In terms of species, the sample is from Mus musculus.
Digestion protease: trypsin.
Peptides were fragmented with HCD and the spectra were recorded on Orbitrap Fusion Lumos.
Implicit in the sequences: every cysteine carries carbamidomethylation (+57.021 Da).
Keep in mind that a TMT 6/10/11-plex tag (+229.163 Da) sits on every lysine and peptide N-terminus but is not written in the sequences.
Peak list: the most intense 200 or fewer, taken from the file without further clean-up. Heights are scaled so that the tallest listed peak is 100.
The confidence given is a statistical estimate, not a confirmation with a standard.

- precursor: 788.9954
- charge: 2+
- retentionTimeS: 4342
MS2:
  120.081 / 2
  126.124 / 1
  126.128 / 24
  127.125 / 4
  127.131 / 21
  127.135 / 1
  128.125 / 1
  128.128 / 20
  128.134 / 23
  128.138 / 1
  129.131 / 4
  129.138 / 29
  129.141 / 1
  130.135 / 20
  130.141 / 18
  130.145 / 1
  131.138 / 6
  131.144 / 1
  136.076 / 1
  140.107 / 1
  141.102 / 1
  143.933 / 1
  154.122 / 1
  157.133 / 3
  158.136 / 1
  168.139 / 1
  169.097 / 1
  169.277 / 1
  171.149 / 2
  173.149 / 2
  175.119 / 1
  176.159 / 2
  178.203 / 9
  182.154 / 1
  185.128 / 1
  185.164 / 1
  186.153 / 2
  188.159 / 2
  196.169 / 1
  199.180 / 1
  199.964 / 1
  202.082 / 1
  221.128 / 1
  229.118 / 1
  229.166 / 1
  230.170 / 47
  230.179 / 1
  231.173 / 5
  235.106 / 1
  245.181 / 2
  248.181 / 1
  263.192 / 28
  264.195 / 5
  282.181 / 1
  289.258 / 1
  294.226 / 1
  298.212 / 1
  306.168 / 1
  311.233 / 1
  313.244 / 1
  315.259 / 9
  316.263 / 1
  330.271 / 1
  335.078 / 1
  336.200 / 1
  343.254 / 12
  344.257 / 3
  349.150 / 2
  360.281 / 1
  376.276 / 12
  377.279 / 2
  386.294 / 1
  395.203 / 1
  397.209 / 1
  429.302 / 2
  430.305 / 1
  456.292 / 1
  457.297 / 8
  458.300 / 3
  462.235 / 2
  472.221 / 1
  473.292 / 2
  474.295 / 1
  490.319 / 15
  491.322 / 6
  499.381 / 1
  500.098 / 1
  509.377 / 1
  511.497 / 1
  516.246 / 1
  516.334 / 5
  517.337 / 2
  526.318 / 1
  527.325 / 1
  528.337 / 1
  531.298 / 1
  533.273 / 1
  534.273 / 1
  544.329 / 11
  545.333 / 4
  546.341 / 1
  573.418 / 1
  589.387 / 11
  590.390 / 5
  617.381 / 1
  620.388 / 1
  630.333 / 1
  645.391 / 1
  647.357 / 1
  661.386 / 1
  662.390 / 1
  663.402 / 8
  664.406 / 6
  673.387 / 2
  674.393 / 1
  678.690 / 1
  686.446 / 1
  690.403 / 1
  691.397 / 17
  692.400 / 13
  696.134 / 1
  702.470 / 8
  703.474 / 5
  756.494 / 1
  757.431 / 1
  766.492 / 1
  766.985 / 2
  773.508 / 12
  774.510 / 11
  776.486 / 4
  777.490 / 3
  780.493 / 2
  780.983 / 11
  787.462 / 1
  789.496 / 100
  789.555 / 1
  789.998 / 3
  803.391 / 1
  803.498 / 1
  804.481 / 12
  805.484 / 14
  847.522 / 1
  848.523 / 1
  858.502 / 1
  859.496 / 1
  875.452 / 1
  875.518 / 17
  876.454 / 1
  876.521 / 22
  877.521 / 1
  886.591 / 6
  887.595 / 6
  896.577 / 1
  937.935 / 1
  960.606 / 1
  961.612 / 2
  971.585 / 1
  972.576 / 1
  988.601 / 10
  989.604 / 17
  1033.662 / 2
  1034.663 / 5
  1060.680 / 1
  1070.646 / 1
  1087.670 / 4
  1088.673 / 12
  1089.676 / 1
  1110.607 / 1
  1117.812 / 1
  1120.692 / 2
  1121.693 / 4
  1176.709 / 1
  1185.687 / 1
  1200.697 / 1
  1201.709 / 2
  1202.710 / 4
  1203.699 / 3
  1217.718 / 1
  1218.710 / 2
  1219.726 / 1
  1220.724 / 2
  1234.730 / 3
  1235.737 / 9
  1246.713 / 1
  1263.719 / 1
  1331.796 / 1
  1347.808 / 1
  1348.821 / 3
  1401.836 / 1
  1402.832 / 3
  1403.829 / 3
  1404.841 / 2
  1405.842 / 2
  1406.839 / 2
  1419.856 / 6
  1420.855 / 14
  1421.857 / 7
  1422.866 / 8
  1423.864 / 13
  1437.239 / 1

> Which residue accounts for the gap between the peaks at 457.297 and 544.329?
Observed difference: 87.032. Matching residue: serine (S). Residue mass: 87.032.

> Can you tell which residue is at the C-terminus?
Lysine, K.

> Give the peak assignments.
376.276 [y1]; 490.319 [y2]; 589.387 [y3]; 702.470 [y4]; 773.508 [y5]; 886.591 [y6]; 1033.662 [y7]; 1120.692 [y8]; 1234.730 [y9]; 343.254 [b1]; 457.297 [b2]; 544.329 [b3]; 691.397 [b4]; 804.481 [b5]; 875.518 [b6]; 988.601 [b7]; 1087.670 [b8]; 1201.709 [b9]; 473.292 [y2-17]; 1217.718 [y9-17]; 526.318 [b3-18]; 673.387 [b4-18]; 971.585 [b7-17]; 1070.646 [b8-17]; 315.259 [a1]; 429.302 [a2]; 516.334 [a3]; 663.402 [a4]; 776.486 [a5]; 847.522 [a6]; 960.606 [a7]; 298.212 [internal IAL]; 349.150 [internal NSF]; 462.235 [internal NSFI]; 120.081 [F immonium]; 230.170 [cleaved tag]; 126.124 [reporter]; 126.128 [reporter]; 127.125 [reporter]; 127.131 [reporter]; 127.135 [reporter]; 128.125 [reporter]; 128.128 [reporter]; 128.134 [reporter]; 128.138 [reporter]; 129.131 [reporter]; 129.138 [reporter]; 129.141 [reporter]; 130.135 [reporter]; 130.141 [reporter]; 130.145 [reporter]; 131.138 [reporter]; 131.144 [reporter]; 231.173 [cleaved tag M+1]; 316.263 [a1 M+1]; 344.257 [b1 M+1]; 377.279 [y1 M+1]; 430.305 [a2 M+1]; 458.300 [b2 M+1]; 474.295 [y2-17 M+1]; 491.322 [y2 M+1]; 517.337 [a3 M+1]; 545.333 [b3 M+1]; 546.341 [b3 M+2]; 590.390 [y3 M+1]; 664.406 [a4 M+1]; 674.393 [b4-18 M+1]; 692.400 [b4 M+1]; 703.474 [y4 M+1]; 774.510 [y5 M+1]; 777.490 [a5 M+1]; 887.595 [y6 M+1]

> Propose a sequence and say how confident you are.
LNSFIALVNK (99%)

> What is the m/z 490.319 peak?
The annotation at m/z 490.319 is y2, which stands for the last 2 residues (NK), charge 1+.

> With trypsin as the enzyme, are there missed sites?
None were missed.

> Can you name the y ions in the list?
y1, y2, y3, y4, y5, y6, y7, y8 and y9.